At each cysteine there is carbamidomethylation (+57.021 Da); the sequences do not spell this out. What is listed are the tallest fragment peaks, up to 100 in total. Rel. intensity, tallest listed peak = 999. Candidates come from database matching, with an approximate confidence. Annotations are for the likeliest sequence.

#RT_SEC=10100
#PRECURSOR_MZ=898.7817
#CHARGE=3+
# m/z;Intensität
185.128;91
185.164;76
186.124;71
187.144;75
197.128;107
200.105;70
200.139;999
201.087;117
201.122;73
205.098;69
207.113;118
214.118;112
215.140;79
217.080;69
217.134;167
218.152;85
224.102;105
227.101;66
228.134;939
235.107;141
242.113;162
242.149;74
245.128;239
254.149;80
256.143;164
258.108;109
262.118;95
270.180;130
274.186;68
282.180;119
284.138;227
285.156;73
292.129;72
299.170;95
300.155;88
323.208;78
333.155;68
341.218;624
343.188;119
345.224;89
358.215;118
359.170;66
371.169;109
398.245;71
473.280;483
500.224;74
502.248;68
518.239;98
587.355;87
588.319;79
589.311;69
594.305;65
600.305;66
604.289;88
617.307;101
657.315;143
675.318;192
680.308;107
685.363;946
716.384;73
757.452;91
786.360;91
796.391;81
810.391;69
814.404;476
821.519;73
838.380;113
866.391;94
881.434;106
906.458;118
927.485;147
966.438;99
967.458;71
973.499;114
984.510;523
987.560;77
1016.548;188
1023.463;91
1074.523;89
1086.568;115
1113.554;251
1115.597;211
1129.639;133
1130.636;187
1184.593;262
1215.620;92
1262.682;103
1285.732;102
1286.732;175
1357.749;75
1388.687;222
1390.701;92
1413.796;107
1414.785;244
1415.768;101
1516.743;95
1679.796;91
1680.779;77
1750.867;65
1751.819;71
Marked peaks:
- a2, 200.139
- y7, 685.363
- b2, 228.134
- b3, 341.218
- y10, 984.510
- y5, 473.280
- y8, 814.404
- y12, 1184.593
- y11, 1113.554
- int(PF), 245.128
- y14, 1388.687
- int(PFLDMA), 675.318
- int(PF-CO), 217.134
- y9, 927.485
- int(AY), 235.107
- y7++, 343.188
- int(IPF), 358.215
- int(AY-CO), 207.113
- int(AE), 201.087
- int(AEG), 258.108
- y15, 1516.743
- int(GAAV), 299.170
- y16, 1679.796
- y3, 345.224
- int(EGI), 300.155
- y8-H2O, 796.391
- y6, 588.319
- b3-H2O, 323.208
- int(AAV), 242.149
- int(YQ), 292.129
- int(GF), 205.098
- y2, 274.186
- int(QGF), 333.155
- int(EP), 227.101
- y17, 1750.867
Proposed peptides:
#1 NLIPFLDMAYQGFAEGIEPDGAAVR | 0.99
Modified residues: none; Formula: C122H184N30O37S; Theoretical neutral mass: 2693.3159 Da; Precursor error: +2.7 ppm; Cleavages seen: 16 of 24; Protein's organism: Cupriavidus metallidurans; Precursor neutral mass: 2693.323 Da; Residues the ladder does not order: N1-L2, P4-M8, G12-F13, G21-A22, V24-R25

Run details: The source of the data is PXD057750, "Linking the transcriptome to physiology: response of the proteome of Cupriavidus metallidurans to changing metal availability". Taxonomy: Cupriavidus metallidurans CH34. Protein digestion was performed with trypsin. Setup: Orbitrap Exploris 480, HCD.